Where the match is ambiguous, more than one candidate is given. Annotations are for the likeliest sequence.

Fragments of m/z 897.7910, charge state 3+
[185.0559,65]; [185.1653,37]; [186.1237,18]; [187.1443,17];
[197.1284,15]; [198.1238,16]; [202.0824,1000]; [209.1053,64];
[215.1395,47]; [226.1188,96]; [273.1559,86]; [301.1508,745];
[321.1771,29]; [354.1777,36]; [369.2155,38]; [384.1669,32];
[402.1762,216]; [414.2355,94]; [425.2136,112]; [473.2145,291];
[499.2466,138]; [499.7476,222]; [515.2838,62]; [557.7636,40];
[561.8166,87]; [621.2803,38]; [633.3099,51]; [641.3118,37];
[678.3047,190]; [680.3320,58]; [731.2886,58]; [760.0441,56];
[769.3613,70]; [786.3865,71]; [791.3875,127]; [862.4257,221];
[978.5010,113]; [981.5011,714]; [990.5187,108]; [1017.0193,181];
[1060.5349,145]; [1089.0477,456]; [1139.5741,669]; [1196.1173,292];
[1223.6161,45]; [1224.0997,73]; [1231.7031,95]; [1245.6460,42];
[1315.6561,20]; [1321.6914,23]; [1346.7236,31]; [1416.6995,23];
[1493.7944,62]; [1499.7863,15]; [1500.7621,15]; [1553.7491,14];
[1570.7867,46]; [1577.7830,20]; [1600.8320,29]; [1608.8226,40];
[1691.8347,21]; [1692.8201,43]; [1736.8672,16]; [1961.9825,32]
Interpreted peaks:
  321.1771 y3 +SSK
  621.2803 y6 +GEN
  678.3047 y7 +G
  791.3875 y8 +L
  862.4257 y9 +A
  990.5187 y10 +K
  1231.7031 y12 +KL
  1346.7236 y13 +D
  1493.7944 y14 +F
  1608.8226 y15 +D
  1736.8672 y16 +Q
  1961.9825 y18 +PQ
  981.5011 y18++
  1017.0193 y19++ +A
  1060.5349 y20++ +S
  1089.0477 y21++ +G
  1139.5741 y22++ +T
  1196.1173 y23++ +L
  1245.6460 y24++ +V
  202.0824 b2 +SN
  301.1508 b3 +V
  414.2355 b4 +L
  515.2838 b5 +T
  209.1053 y4-H2O++
  185.0559 b2-NH3
  273.1559 a3
  187.1443 int(LT-CO)
  197.1284 int(LT-H2O)
  198.1238 int(PQ-CO)
  215.1395 int(LT)
  226.1188 int(PQ)
  354.1777 int(PQQ)
  425.2136 int(APQQ)
Proposed peptide: SNVLTGSAPQQDFDKLKALGGENSSK
Reliability: confident
PTMs: none
Formula: C114H187N33O42
Calculated mass: 2690.3511 Da
Explained intensity: 75%
Bond coverage: 18 of 25
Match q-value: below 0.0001
Order taken from the database: S1-N2, P9-Q10, K15-L16, G21-N23, S24-K26

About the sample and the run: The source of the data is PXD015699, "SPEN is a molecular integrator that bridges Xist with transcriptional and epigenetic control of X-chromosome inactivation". The biological material was derived from Mus musculus. Sample details: material: nuclear extract; extract: GFP-trap immunoprecipitate. The digesting enzyme was trypsin. The mass spectrometer used was Q Exactive HF-X, with HCD as the fragmentation method.